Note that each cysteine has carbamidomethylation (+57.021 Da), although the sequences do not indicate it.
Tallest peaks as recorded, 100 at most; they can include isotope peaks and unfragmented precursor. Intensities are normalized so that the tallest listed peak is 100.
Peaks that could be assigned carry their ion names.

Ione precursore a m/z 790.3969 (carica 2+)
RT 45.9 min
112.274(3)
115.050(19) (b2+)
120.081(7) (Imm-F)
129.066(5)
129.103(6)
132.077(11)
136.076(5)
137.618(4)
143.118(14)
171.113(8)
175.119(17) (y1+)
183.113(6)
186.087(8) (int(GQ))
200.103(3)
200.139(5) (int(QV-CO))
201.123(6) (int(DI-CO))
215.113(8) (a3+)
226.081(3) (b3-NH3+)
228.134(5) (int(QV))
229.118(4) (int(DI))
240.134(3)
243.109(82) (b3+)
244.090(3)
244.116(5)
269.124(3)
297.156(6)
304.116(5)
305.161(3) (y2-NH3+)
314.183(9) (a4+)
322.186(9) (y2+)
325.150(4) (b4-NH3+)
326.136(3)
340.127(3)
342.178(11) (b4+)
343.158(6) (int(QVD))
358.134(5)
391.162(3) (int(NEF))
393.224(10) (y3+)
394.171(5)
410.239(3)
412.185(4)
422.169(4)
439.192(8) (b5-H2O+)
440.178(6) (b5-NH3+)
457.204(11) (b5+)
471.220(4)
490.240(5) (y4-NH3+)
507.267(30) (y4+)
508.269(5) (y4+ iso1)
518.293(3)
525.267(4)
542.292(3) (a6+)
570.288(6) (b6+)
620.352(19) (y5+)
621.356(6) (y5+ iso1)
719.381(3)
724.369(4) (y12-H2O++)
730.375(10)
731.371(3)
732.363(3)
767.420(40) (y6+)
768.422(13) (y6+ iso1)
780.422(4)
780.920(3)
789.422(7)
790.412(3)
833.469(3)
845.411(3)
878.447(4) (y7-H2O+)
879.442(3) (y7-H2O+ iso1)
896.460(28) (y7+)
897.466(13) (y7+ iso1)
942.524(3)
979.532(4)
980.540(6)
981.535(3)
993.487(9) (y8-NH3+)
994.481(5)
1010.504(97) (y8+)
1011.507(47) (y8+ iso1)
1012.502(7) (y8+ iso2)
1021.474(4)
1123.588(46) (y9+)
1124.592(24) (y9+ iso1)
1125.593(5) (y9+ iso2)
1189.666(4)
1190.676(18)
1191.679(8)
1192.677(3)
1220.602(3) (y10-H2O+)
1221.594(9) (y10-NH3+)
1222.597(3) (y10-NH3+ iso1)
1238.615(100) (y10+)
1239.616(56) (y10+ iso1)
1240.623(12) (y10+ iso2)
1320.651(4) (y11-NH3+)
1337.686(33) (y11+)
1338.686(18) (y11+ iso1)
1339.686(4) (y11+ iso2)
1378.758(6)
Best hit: GGQVDINEFINAFR
Match probability: 0.99
Chemical formula: C70H106N20O22
Theoretical neutral mass: 1578.7791 Da
Mass error: +0.1 ppm
Intensity explained: 79%
Bonds covered: 12 of 13
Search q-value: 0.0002
Stretches of unproven order: none

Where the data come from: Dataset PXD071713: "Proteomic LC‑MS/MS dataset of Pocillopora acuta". The sample is from Pocillopora acuta. Experimental condition: material: whole larvae (pool of 10); time: planula larva. Enzyme used for proteolysis: trypsin. Instrument: Q Exactive HF (fragmentation by HCD).